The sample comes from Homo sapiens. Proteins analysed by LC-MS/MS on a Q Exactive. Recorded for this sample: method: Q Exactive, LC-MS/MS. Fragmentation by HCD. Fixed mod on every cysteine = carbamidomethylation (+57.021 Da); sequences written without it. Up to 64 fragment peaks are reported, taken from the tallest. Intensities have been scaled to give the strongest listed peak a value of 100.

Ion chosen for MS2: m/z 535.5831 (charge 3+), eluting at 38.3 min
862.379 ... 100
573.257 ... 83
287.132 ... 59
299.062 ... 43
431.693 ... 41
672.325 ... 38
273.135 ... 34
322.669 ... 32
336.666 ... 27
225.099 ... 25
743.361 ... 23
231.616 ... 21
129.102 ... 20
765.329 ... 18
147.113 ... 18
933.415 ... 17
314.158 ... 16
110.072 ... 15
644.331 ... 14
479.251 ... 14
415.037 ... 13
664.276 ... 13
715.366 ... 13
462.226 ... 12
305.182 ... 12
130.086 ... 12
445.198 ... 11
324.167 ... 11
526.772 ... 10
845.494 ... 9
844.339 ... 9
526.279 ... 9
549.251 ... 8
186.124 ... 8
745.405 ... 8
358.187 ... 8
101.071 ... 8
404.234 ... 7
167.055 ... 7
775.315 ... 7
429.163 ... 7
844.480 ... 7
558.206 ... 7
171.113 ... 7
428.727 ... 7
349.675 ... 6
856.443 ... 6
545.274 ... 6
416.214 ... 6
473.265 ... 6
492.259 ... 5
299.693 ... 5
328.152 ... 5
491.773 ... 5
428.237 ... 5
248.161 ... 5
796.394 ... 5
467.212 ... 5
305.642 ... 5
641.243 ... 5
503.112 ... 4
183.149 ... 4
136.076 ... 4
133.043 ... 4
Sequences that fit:
- CRQQVAPTDDETGK, probability 99%
Calculated monoisotopic mass: 1603.7260 Da
Mass error: +0.9 ppm
Measured neutral mass: 1603.727 Da
Assignments:
imm(Q)	101.071
y(1)-H2O	129.102
y(1)-NH3	130.086
a(1)	133.043
y(1)	147.113
internal VA	171.113
y(2)-H2O	186.124
b(4)++	287.132
y(3)	305.182
b(5)-NH3++	328.152
b(5)++	336.666
y(4)-H2O	416.214
internal PTDD	429.163
y(8)++	431.693
b(3)	445.198
b(8)-H2O++	462.226
y(9)++	467.212
y(5)	549.251
internal PTDDE	558.206
b(4)	573.257
a(5)	644.331
y(6)	664.276
b(5)	672.325
a(6)	715.366
b(6)	743.361
y(7)	765.329
y(8)	862.379
y(9)	933.415